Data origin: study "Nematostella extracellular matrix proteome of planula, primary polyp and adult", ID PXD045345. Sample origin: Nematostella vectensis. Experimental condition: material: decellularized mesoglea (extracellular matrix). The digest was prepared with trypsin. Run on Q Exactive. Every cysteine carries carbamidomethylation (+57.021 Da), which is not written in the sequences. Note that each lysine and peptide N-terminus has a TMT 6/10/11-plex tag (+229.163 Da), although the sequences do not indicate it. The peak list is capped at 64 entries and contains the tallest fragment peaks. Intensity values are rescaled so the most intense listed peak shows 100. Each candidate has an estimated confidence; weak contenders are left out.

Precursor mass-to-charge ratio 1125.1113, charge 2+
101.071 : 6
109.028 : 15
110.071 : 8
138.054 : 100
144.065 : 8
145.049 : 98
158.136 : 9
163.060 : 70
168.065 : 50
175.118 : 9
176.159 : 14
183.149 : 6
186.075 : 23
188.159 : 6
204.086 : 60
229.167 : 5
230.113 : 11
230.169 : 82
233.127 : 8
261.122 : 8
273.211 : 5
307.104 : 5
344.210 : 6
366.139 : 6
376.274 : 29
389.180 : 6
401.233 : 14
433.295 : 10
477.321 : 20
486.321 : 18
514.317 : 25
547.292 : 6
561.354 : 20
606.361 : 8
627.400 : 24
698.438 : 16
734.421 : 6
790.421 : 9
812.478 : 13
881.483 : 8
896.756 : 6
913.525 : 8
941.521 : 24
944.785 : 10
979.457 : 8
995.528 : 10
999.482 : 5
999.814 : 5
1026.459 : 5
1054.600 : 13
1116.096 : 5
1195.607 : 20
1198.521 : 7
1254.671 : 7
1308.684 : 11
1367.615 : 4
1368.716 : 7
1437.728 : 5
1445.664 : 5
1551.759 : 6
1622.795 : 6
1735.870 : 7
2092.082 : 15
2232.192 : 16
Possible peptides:
* GGGILANEIAENFQETK | 0.99
Formula: C93[13C]8H163N23[15N]2O32 | Theoretical neutral mass: 2248.2105 Da | Precursor mass error: -1.1 ppm | Share of listed intensity explained: 38% | Bonds covered: 14 of 16 | From protein: acid phosphatase (NEMVEDRAFT_v1g201833, A7RTB2) | Location: 266-282 | Species: Nematostella vectensis | Measured neutral mass: 2248.208 Da | Order not shown by the fragments: G1-G2, A10-E11
Labelled peaks:
* 376.274 = y1
* 477.321 = y2
* 606.361 = y3
* 734.421 = y4
* 881.483 = y5
* 995.528 = y6
* 1195.607 = y8
* 1308.684 = y9
* 1437.728 = y10
* 1551.759 = y11
* 1622.795 = y12
* 1735.870 = y13
* 344.210 = b2
* 401.233 = b3
* 514.317 = b4
* 627.400 = b5
* 698.438 = b6
* 812.478 = b7
* 941.521 = b8
* 1054.600 = b9
* 1254.671 = b11
* 1368.716 = b12
* 486.321 = a4
* 913.525 = a8
* 1116.096 = p-H2O(2+)
* 101.071 = imm. Q
* 230.169 = intact tag